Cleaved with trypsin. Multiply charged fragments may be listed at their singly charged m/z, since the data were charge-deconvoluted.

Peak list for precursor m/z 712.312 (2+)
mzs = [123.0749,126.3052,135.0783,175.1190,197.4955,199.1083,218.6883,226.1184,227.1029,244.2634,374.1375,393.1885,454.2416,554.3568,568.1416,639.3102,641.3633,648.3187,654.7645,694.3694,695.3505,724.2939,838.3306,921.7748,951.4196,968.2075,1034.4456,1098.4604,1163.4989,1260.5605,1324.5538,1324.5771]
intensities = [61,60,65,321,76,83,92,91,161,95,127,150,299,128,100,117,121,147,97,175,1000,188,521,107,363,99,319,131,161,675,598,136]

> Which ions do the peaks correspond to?
mz,ion
1260.5605,y10-CH4SO
1324.5538,y10
838.3306,y6
951.4196,y7
175.1190,y1
724.2939,y5
1163.4989,y9-CH4SO
393.1885,y2
1098.4604,y8
374.1375,int. PEM(+15.99)

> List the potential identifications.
{"VPEM(+15.99)LNSEDW(+31.99)R": "highly likely"}